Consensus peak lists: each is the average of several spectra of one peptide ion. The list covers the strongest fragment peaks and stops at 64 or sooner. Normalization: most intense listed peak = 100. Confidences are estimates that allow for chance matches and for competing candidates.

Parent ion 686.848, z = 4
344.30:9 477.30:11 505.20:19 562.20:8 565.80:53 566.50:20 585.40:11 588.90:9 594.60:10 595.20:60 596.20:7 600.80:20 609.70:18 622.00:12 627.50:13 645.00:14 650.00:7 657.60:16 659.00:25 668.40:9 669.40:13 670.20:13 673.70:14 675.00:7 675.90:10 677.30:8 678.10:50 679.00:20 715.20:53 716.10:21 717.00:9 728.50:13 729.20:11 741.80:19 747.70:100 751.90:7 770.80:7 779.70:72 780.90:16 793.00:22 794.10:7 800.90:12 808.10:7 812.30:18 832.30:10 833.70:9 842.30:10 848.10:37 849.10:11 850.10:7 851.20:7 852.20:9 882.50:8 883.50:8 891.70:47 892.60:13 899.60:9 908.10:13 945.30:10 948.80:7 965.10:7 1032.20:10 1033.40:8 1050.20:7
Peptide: Q[Gln->pyro-Glu]GAAGHGGGSSLSHEDALSLLEGLVSRR
Probability correct: 99%
Molecular formula: C114H186N38O41
Monoisotopic mass: 2743.3638 Da
Share of listed intensity explained: 49%
Ions assigned:
y(6)^2 344.30
b(6) 505.20
b(7) 562.20
y(15)^3 or y(10)^2 565.80
b(14)-H2O^2 585.40
y(11)^2 622.00
b(15)-H2O^2 650.00
y(12)^2 657.60
b(15)^2 659.00
y(6)-H2O 669.40
y(13)^2 715.20
y(22)^3 747.70
b(17)^2 751.90
y(14)^2 779.70
y(24)^3 812.30
b(11)-H2O 832.30
y(15)^2 848.10
b(19)^2 852.20
y(16)-H2O^2 882.50
y(16)^2 891.70
b(20)-H2O^2 899.60
b(21)^2 965.10

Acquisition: organism=Rattus norvegicus. Precursors were fragmented using CID. The fragment scans are low resolution (about ±0.5 m/z).